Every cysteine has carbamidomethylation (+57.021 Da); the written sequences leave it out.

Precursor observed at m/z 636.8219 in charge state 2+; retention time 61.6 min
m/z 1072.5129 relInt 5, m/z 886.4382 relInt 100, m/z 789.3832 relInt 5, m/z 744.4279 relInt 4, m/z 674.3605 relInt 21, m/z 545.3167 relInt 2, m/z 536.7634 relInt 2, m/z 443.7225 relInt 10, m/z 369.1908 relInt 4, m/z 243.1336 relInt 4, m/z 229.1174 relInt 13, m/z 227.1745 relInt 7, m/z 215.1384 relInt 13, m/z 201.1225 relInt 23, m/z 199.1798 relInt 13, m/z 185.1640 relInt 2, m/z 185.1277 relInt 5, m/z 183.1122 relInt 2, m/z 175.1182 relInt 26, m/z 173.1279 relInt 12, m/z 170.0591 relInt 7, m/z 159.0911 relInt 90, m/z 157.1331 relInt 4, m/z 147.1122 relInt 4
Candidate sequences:
1) VTWPDEAIWR (0.99)
Chemical formula: C60H85N15O16
Mass error: -0.5 ppm
Bond coverage: 6 of 9
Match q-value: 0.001
Residues whose order the peaks leave open: V1-T2, A7-W9
Assigned peaks: 175.1182: y1; 545.3167: y4; 674.3605: y5; 789.3832: y6; 886.4382: y7; 443.7225: y7^2+; 1072.5129: y8; 536.7634: y8^2+; 201.1225: b2; 183.1122: b2-18; 369.1908: b3-18; 173.1279: a2; 157.1331: int AI-28; 185.1277: int AI; 159.0911: imm. W

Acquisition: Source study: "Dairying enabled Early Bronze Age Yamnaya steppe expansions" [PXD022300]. The proteins underwent trypsin digestion. MS used: Q Exactive HF.